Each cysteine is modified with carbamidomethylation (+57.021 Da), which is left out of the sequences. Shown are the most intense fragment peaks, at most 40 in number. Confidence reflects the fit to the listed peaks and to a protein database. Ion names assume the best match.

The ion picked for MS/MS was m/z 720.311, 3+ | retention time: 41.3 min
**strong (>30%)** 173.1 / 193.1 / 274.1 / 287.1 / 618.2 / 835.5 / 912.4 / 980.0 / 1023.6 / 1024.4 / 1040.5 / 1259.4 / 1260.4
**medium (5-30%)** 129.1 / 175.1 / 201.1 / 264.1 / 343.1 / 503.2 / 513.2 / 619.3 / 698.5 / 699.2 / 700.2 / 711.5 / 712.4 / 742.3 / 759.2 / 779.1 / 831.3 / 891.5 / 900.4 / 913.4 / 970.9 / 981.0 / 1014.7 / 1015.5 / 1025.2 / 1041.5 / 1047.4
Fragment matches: y(1)+ = 175.1 | y(2)+ = 274.1 | y(4)+ = 503.2 | y(5)+ = 618.2 | y(7)+ = 831.3 | y(9)+ = 1047.4 | y(11)+ = 1259.4 | y(13)++ = 779.1 | y(14)++ = 835.5 | y(16)++ = 980.0 | y(17)++ = 1023.6 | b(2)+ = 201.1 | y(6)-NH3+ = 700.2 | y(16)-H2O++ = 970.9 | b(3)-H2O+ = 343.1 | a(2)+ = 173.1 | y(12)++ or y(6)-H2O+ = 699.2 | b(7)+ or y(15)++ = 900.4 | y(5)+ iso1 = 619.3 | y(11)+ iso1 = 1260.4
Match: ISCELCHPDSENVDNDVR (firm)
PTMs: only the fixed ones
Molecular formula: C85H135N27O35S2
Monoisotopic mass: 2157.9055 Da
Bonds covered: 11 of 17
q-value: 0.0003
Stretches of unproven order: C3-E4, C6-H7, P8-D9, S10-E11, N12-V13, N15-D16

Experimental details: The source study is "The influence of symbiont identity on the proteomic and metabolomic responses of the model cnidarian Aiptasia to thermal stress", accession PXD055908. The sample was prepared from Exaiptasia diaphana. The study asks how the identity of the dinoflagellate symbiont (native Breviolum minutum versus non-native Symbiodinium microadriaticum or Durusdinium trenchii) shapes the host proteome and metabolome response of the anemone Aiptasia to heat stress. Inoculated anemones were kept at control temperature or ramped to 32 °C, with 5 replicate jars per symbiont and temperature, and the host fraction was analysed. The sample: material: host tissue fraction (symbionts removed). Protein digestion was performed with trypsin. The spectra come from Orbitrap Fusion Lumos, and fragmentation was by HCD. Fragments were measured at unit resolution, so match them within 0.5 m/z.